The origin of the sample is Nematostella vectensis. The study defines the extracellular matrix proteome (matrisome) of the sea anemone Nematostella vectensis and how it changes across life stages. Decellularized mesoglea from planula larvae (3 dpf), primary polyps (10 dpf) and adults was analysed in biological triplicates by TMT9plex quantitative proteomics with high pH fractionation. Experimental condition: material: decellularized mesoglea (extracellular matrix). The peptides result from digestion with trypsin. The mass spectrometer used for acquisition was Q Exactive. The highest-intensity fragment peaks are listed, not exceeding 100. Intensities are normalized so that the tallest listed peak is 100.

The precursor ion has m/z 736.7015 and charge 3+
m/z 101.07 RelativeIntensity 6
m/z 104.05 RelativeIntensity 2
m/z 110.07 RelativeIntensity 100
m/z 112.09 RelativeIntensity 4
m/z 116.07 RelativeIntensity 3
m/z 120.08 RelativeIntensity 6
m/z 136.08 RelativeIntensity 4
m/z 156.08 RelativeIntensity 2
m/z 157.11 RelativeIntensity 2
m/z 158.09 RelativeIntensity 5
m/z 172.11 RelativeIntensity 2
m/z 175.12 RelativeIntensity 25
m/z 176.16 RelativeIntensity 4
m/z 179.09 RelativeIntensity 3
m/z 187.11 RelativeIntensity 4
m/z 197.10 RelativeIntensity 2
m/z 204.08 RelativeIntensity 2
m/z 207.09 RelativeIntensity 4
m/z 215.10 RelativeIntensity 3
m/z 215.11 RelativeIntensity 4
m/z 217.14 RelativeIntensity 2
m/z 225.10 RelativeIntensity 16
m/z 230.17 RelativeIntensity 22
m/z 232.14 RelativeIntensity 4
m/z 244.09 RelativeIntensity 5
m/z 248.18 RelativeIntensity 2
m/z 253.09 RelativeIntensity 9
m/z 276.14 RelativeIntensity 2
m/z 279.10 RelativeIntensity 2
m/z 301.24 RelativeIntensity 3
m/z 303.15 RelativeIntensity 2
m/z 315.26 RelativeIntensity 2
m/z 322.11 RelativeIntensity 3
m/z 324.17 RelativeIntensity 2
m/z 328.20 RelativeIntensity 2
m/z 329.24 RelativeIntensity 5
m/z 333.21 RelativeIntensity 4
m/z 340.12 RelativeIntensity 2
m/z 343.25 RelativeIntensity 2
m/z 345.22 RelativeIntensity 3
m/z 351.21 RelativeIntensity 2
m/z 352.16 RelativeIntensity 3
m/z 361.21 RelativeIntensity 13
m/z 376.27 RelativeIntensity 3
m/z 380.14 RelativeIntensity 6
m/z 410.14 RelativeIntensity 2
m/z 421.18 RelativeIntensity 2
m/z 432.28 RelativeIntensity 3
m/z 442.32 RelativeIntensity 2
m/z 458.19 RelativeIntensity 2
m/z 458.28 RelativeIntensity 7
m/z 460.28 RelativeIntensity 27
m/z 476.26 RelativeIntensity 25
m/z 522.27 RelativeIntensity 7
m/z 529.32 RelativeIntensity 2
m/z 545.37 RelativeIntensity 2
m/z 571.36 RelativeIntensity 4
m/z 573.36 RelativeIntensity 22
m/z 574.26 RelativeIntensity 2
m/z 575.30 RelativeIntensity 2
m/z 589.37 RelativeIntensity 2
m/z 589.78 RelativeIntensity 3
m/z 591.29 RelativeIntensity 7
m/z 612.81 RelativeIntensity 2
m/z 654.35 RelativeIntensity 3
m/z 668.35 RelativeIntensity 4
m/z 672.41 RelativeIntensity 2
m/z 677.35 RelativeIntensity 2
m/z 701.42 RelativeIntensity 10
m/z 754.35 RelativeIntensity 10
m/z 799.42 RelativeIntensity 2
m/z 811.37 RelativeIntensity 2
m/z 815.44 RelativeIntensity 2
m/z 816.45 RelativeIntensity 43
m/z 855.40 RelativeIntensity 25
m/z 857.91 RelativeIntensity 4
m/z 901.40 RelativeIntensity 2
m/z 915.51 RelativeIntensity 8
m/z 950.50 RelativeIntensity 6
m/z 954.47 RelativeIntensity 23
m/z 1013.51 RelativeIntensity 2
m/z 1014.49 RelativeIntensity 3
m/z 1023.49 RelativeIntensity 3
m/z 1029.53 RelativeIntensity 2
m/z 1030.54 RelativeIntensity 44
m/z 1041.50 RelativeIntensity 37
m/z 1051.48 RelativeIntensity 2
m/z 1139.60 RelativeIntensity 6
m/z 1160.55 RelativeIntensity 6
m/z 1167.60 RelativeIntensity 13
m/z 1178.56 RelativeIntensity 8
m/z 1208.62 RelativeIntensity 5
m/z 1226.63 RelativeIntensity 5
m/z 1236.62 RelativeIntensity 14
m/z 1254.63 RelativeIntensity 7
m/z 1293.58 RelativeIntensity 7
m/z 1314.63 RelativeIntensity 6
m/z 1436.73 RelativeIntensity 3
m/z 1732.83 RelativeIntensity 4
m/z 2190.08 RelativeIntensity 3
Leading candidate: [TMT6plex]-MVIQDVDHSVTYDMIGR [firm]
Formula: C92[13C]4H155N24[15N]O30S2; Calculated mass: 2207.0918 Da; Intensity explained: 85%; Protein's organism: Nematostella vectensis; Order taken from the database: none
Fragment annotation:
y1	175.12
y2	232.14
y3	345.22
y4	476.26
y5	591.29
y6	754.35
y7	855.40
y8	954.47
y9	1041.50
y10	1178.56
y10++	589.78
y11	1293.58
b1	361.21
b2	460.28
b3	573.36
b4	701.42
b5	816.45
b6	915.51
b7	1030.54
b8	1167.60
b9	1254.63
b10++	677.35
b13	1732.83
y1-H2O	157.11
y1-NH3	158.09
y2-NH3	215.11
y3-NH3	328.20
y5-NH3	574.26
y9-H2O	1023.49
y10-H2O	1160.55
b5-NH3	799.42
b7-NH3	1013.51
b8-H2O++	575.30
b9-H2O	1236.62
b10-H2O++	668.35
b11-H2O	1436.73
b13-H2O++	857.91
a1	333.21
a2	432.28
a3	545.37
a8	1139.60
a9	1226.63
int(SV)	187.11
int(HS-CO)	197.10
int(HS-H2O)	207.09
int(DV)	215.10
int(HS)	225.10
int(QD)	244.09
int(DH)	253.09
int(YD)	279.10
int(DHS-H2O)	322.11
int(HSV)	324.17
int(DHS)	340.12
int(VDH)	352.16
int(TYD)	380.14
int(YDM)	410.14
int(QDVD)	458.19
imm. Q	101.07
imm. M	104.05
imm. H	110.07
imm. R-NH3	112.09
imm. Y	136.08
cleaved tag	230.17